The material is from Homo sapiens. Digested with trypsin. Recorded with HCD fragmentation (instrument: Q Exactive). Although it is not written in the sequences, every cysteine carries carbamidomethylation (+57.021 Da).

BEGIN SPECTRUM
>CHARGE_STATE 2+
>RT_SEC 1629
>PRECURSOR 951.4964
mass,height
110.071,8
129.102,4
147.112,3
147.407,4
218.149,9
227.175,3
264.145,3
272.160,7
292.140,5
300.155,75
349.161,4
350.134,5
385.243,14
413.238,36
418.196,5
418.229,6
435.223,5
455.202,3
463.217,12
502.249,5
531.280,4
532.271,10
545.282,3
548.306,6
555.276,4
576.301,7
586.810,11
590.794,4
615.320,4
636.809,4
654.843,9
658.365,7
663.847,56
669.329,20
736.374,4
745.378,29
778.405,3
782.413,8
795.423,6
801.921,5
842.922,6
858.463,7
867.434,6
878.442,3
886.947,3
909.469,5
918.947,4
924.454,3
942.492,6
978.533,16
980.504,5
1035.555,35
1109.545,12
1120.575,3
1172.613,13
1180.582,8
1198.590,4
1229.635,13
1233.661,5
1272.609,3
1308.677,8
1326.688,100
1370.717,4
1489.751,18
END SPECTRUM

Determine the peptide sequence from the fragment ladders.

Given a precursor m/z of 951.4964 and a charge of 2+, the neutral mass equals 1900.978 Da.

y ions read from the C-terminal end; the starting point is water plus a proton (19.018):
y1 147.112: +128.094 = K
y2 218.149: +71.037 = A
y4 418.229: +200.080 = a gap (could be A + E, in either order)
y5 532.271: +114.042 = N
y6 669.329: +137.058 = H
y7 782.413: +113.084 = L/I
y9 978.533: +196.120 = a gap (could be P + V, in either order)
y10 1035.555: +57.022 = G
y11 1172.613: +137.058 = H
y12 1229.635: +57.022 = G
y13 1326.688: +97.053 = P
y14 1489.751: +163.063 = Y
Final y -> MH+: 412.23 = a gap, left open

Starting from a proton (1.007), the b series reads from the N-terminus:
b? 300.155: +299.148 = a gap (could be L/I + W, in either order)
b? 413.238: +113.083 = L/I
b? 576.301: +163.063 = Y
b? 867.434: +291.133 = a gap (could be Q + Y, in either order)
b? 924.454: +57.020 = G
b? 1120.575: +196.121 = a gap (could be P + V, in either order)
b? 1233.661: +113.086 = L/I
b? 1370.717: +137.056 = H

Putting the steps together: (299.148 Da)LYPGHG(196.121 Da)LHN(200.080 Da)AK. This is not a full sequence. Mass does not tell L from I, so L stands for either.

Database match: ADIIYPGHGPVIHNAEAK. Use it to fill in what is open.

Gap 299.148 -> ADI (299.148)
Gap 196.121 -> PV (196.121)
Gap 200.080 -> AE (200.080)
Total: 1900.980 Da calculated, 1900.978 Da from the precursor.

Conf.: 99%
Fragment ions:
imm(H): 110.07
y1-18: 129.10
y1: 147.11
y2: 218.15
internal II: 227.18
a3: 272.16
internal PGH: 292.14
b3: 300.16
internal PGHG: 349.16
a4: 385.24
b4: 413.24
y4: 418.23
internal YPGH: 455.20
b10-18^2+: 502.25
y5: 532.27
internal PGHGPV: 545.28
a5: 548.31
b5: 576.30
y11^2+: 586.81
y12^2+: 615.32
y13-18^2+: 654.84
y13^2+: 663.85
y6: 669.33
y14-18^2+: 736.37
y14^2+: 745.38
b15^2+: 778.41
y7: 782.41
y15^2+: 801.92
b16^2+: 842.92
y16^2+: 858.46
b8: 867.43
b17^2+: 878.44
b9: 924.45
prec-18^2+: 942.49
y9: 978.53
y10: 1035.56
b11: 1120.58
y11: 1172.61
y12: 1229.64
b12: 1233.66
y13-18: 1308.68
y13: 1326.69
b13: 1370.72
y14: 1489.75